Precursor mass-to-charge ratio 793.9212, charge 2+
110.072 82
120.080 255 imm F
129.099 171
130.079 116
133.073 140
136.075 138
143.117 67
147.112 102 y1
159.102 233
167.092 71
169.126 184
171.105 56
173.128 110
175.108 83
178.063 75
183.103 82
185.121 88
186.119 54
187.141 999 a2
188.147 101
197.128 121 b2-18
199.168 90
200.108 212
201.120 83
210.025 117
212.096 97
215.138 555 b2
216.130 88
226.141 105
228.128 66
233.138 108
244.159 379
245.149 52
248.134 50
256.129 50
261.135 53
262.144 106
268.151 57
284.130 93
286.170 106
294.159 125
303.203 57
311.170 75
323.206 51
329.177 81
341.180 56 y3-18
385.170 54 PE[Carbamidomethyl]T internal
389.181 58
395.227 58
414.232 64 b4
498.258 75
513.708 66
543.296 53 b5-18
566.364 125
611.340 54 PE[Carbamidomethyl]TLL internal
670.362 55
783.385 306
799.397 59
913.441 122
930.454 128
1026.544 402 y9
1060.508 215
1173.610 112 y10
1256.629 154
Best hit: TLAQFPE[Carbamidomethyl]TLLGDPK
Estimated confidence: less likely, 20%
Close rivals: TLAQFPETLLGD[Carbamidomethyl]PK, less likely, 15%
The fragments leave the site open.
Observed mass: 1585.828 Da

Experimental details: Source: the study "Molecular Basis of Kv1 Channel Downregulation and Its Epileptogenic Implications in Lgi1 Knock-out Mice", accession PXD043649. Species: Mus musculus. Recorded for this sample: extract: anti-Kv1.2 immunoprecipitate (CHAPS-solubilised). Digestion was done with trypsin. The measurements were made on Q Exactive.